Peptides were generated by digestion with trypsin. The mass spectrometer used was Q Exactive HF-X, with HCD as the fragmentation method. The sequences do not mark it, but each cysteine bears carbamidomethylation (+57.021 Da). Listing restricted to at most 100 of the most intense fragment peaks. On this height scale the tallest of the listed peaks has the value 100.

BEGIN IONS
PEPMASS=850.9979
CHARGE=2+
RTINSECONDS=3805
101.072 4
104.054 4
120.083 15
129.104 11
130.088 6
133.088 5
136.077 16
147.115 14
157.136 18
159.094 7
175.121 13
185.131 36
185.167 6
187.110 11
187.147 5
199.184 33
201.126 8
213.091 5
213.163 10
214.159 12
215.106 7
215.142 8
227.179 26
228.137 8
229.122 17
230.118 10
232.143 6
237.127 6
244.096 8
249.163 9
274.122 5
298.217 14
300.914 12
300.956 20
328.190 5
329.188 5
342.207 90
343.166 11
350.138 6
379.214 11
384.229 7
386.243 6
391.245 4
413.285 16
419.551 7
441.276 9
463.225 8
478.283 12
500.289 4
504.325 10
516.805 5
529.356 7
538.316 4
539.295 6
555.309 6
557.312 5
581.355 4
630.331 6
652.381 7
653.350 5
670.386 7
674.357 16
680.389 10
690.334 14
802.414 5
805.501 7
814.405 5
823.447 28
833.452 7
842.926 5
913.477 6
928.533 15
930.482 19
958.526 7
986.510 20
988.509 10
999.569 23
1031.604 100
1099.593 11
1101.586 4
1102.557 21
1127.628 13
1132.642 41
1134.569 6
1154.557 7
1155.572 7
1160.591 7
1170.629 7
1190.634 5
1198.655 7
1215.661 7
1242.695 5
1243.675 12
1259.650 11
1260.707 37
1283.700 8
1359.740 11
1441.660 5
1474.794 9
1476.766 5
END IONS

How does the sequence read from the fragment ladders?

The 2+ precursor ion, m/z 850.9979, has neutral mass 1699.981 Da.

y series, C-terminal end first, starting from the mass of water plus a proton (19.018):
y1 175.121: +156.103 = R
y2 232.143: +57.022 = G
y3 379.214: +147.071 = F
y4 478.283: +99.069 = V
y ion 805.501: +327.218 = residues left unassigned
y ion 1031.604: +226.103 = possibly E + P (order not shown)
y ion 1132.642: +101.038 = T
y ion 1260.707: +128.065 = Q
y ion 1474.794: +214.087 = possibly D + V (order not shown)
The whole peptide (MH+) lies 226.19 above the last y ion, matching residues left unassigned

b ions in order from the N-terminus, measured from a proton (1.007):
b2 227.179: +226.172 = a gap consistent with L/I + L/I
b3 342.207: +115.028 = D
b4 441.276: +99.069 = V
b6 670.386: +229.110 = possibly Q + T (order not shown)

Partial sequence: [226.172]DVQT[226.103][327.218]VFGR.

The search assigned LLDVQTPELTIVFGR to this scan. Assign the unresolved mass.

226.172 Da is LL, whose residues add up to 226.168.
226.103 Da is PE, whose residues add up to 226.095.
327.218 Da is LTI, whose residues add up to 327.216.
Total: 1699.951 Da calculated, 1699.981 Da from the precursor.

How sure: very high
Fragment ions:
1031.60,y9
342.21,b3
1132.64,y10
1260.71,y11
199.18,a2
227.18,b2
120.08,imm. F
175.12,y1
1243.68,y11-17
478.28,y4
379.21,y3
343.17,internal-DVQ
680.39,y12^2
441.28,b4
1474.79,y13
652.38,b6-18
805.50,y7
670.39,b6
232.14,y2
328.19,internal-LDV
653.35,b6-17
1242.70,y11-18
329.19,internal-VQT
101.07,imm. Q